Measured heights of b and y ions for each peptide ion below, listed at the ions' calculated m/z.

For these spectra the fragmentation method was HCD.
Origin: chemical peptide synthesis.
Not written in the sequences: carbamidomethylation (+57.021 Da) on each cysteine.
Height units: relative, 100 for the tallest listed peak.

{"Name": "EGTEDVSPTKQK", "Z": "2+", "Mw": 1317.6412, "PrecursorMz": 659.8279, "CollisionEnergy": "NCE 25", "msms": [[147.113, 17, "y1"], [187.071, 4, "b2"], [275.171, 22, "y2"], [288.119, 10, "b3"], [394.237, 2, "y7 2+"], [403.266, 9, "y3"], [417.162, 10, "b4"], [451.751, 5, "y8 2+"], [504.314, 4, "y4"], [516.272, 13, "y9 2+"], [532.189, 25, "b5"], [566.796, 34, "y10 2+"], [586.775, 3, "b11 2+"], [595.307, 48, "y11 2+"], [601.367, 62, "y5"], [631.257, 16, "b6"], [688.399, 100, "y6"], [718.289, 13, "b7"], [787.467, 43, "y7"], [902.494, 34, "y8"], [916.389, 3, "b9"], [1031.537, 13, "y9"], [1044.484, 8, "b10"], [1132.584, 2, "y10"], [1172.543, 10, "b11"]]}

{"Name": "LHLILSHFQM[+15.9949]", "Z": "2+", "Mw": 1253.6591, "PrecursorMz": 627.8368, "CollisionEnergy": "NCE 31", "msms": [[166.053, 47, "y1"], [251.150, 100, "b2"], [294.112, 8, "y2"], [364.234, 52, "b3"], [407.750, 4, "b7 2+"], [477.318, 9, "b4"], [481.285, 4, "b8 2+"], [545.314, 9, "b9 2+"], [571.295, 24, "y9 2+"], [578.239, 8, "y4"], [590.402, 3, "b5"], [665.271, 13, "y5"], [778.355, 15, "y6"], [891.439, 24, "y7"], [1004.523, 39, "y8"], [1089.620, 4, "b9"]]}

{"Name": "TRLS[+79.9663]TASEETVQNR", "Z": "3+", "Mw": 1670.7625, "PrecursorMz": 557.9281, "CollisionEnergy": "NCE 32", "msms": [[175.119, 14, "y1"], [209.114, 2, "y3 2+"], [258.156, 6, "b2"], [258.648, 5, "y4 2+"], [289.162, 25, "y2"], [309.172, 4, "y5 2+"], [371.240, 4, "b3"], [417.220, 98, "y3"], [516.289, 70, "y4"], [528.224, 2, "b9 2+"], [538.238, 3, "b4"], [578.748, 5, "b10 2+"], [617.337, 100, "y5"], [639.286, 8, "b5"], [692.311, 8, "b12 2+"], [710.323, 25, "b6"], [746.379, 67, "y6"], [797.355, 6, "b7"], [875.422, 16, "y7"], [926.398, 21, "b8"], [962.454, 12, "y8"], [1055.441, 11, "b9"]]}

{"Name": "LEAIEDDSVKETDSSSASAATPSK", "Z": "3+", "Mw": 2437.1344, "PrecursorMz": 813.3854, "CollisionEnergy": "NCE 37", "msms": [[147.113, 12, "y1"], [234.145, 20, "y2"], [243.134, 100, "b2"], [314.171, 57, "b3"], [331.198, 82, "y3"], [427.255, 2, "b4"], [432.245, 22, "y4"], [503.282, 9, "y5"], [556.298, 2, "b5"], [574.320, 8, "y6"], [661.352, 15, "y7"], [732.389, 9, "y8"], [733.852, 4, "y15 2+"], [819.421, 7, "y9"], [826.902, 1, "y17 2+"], [906.453, 3, "y10"], [941.929, 2, "y19 2+"], [993.485, 8, "y11"], [1098.511, 4, "y22 2+"], [1108.512, 6, "y12"], [1209.559, 7, "y13"], [1338.602, 8, "y14"], [1466.697, 5, "y15"]]}

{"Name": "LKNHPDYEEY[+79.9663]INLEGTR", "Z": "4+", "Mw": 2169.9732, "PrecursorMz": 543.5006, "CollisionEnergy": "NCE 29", "msms": [[175.119, 5, "y1"], [242.186, 1, "b2"], [276.167, 2, "y2"], [288.161, 4, "y5 2+"], [333.188, 63, "y3"], [345.182, 1, "y6 2+"], [353.188, 2, "b6 2+"], [457.187, 2, "b10 3+"], [462.231, 46, "y4"], [493.288, 8, "b4"], [499.241, 3, "b8 2+"], [563.762, 43, "b9 2+"], [570.591, 2, "b13 3+"], [575.315, 21, "y5"], [685.277, 100, "b10 2+"], [689.358, 17, "y6"], [705.368, 3, "b6"], [733.814, 1, "y11 2+"], [741.819, 12, "b11 2+"], [798.840, 20, "b12 2+"], [855.382, 3, "b13 2+"], [868.431, 2, "b7"], [997.474, 4, "b8"], [1126.516, 4, "b9"], [1369.546, 2, "b10"]]}

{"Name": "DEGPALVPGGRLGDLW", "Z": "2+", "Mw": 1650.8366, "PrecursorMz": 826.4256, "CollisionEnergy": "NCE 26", "msms": [[205.097, 1, "y1"], [302.098, 1, "b3"], [318.181, 1, "y2"], [470.188, 5, "b5"], [535.293, 3, "y10 2+"], [583.272, 15, "b6"], [675.880, 4, "y13 2+"], [682.341, 23, "b7"], [704.391, 3, "y14 2+"], [724.381, 1, "b15 2+"], [873.458, 2, "y8"], [970.510, 100, "y9"], [1069.579, 22, "y10"], [1182.663, 4, "y11"]]}

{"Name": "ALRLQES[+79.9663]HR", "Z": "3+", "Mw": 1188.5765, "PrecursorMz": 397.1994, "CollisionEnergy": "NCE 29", "msms": [[171.118, 14, "b3 2+"], [175.119, 100, "y1"], [185.128, 17, "b2"], [312.178, 36, "y2"], [341.230, 59, "b3"], [454.314, 29, "b4"], [582.372, 32, "b5"], [711.415, 7, "b6"]]}

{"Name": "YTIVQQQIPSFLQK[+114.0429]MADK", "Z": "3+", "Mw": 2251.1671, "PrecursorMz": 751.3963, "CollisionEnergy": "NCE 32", "msms": [[147.113, 7, "y1"], [262.140, 5, "y2"], [265.118, 17, "b2"], [333.177, 6, "y3"], [378.202, 8, "b3"], [464.217, 9, "y4"], [477.271, 8, "b4"], [605.329, 8, "b5"], [639.829, 29, "y10 2+"], [696.371, 2, "y11 2+"], [706.355, 16, "y5"], [733.388, 8, "b6"], [834.414, 17, "y6"], [861.446, 14, "b7"], [947.498, 18, "y7"], [974.531, 6, "b8"], [1094.566, 11, "y8"], [1181.598, 10, "y9"], [1278.651, 100, "y10"], [1391.735, 8, "y11"]]}

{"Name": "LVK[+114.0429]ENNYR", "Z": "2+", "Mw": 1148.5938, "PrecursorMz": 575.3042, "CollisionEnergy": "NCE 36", "msms": [[175.119, 13, "y1"], [213.160, 6, "b2"], [338.182, 7, "y2"], [452.225, 5, "y3"], [455.298, 6, "b3"], [469.228, 13, "y6 2+"], [518.762, 6, "y7 2+"], [566.268, 35, "y4"], [695.311, 63, "y5"], [937.449, 100, "y6"], [1036.517, 17, "y7"]]}

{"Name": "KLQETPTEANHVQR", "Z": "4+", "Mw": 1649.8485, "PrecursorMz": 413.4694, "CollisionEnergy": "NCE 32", "msms": [[175.119, 69, "y1"], [201.627, 3, "y3 2+"], [242.186, 29, "b2"], [250.147, 5, "b4 2+"], [270.156, 45, "y4 2+"], [303.178, 96, "y2"], [327.178, 23, "y5 2+"], [351.181, 28, "y9 3+"], [362.696, 48, "y6 2+"], [370.245, 53, "b3"], [402.246, 100, "y3"], [427.217, 38, "y7 2+"], [464.243, 8, "b8 2+"], [477.741, 81, "y8 2+"], [499.287, 61, "b4"], [526.268, 70, "y9 2+"], [539.305, 62, "y4"], [600.335, 30, "b5"], [653.348, 54, "y5"], [724.385, 85, "y6"], [853.427, 56, "y7"], [954.475, 43, "y8"]]}

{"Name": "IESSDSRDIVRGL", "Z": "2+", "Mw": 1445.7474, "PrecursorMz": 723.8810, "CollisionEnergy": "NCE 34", "msms": [[132.102, 13, "y1"], [189.123, 4, "y2"], [243.134, 22, "b2"], [330.166, 3, "b3"], [345.224, 5, "y3"], [414.756, 3, "y7 2+"], [444.293, 9, "y4"], [458.272, 100, "y8 2+"], [515.786, 3, "y9 2+"], [557.377, 26, "y5"], [559.302, 4, "y10 2+"], [602.818, 49, "y11 2+"], [629.823, 16, "b11 2+"], [658.334, 7, "b12 2+"], [667.339, 80, "y12 2+"], [672.404, 10, "y6"], [775.358, 3, "b7"], [890.385, 17, "b8"], [1003.469, 3, "b9"], [1102.537, 5, "b10"]]}

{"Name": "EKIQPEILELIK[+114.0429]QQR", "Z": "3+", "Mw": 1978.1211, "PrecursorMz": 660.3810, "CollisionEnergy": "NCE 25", "msms": [[175.119, 19, "y1"], [258.145, 6, "b2"], [303.178, 22, "y2"], [337.191, 16, "y4 2+"], [371.229, 12, "b3"], [393.733, 30, "y5 2+"], [419.737, 7, "b7 2+"], [431.236, 54, "y3"], [450.275, 37, "y6 2+"], [476.279, 6, "b8 2+"], [499.287, 21, "b4"], [514.796, 10, "y7 2+"], [540.800, 27, "b9 2+"], [571.338, 14, "y8 2+"], [597.342, 17, "b10 2+"], [653.884, 5, "b11 2+"], [673.374, 100, "y4"], [725.383, 15, "b6"], [740.928, 75, "y11 2+"], [774.953, 7, "b12 2+"], [786.458, 58, "y5"], [804.957, 15, "y12 2+"], [838.467, 26, "b7"], [838.983, 6, "b13 2+"], [861.499, 30, "y13 2+"], [899.542, 33, "y6"], [903.012, 8, "b14 2+"], [951.551, 16, "b8"], [1028.585, 29, "y7"], [1080.594, 44, "b9"], [1141.669, 9, "y8"], [1193.678, 24, "b10"], [1306.762, 10, "b11"]]}

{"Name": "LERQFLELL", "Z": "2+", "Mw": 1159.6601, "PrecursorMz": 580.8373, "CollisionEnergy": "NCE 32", "msms": [[132.102, 15, "y1"], [243.134, 5, "b2"], [245.186, 27, "y2"], [337.685, 3, "b5 2+"], [394.227, 2, "b6 2+"], [399.235, 4, "b3"], [458.748, 3, "b7 2+"], [527.294, 3, "b4"], [674.362, 19, "b5"], [787.446, 24, "b6"], [916.489, 100, "b7"], [918.541, 3, "y7"], [1029.573, 14, "b8"], [1047.583, 2, "y8"]]}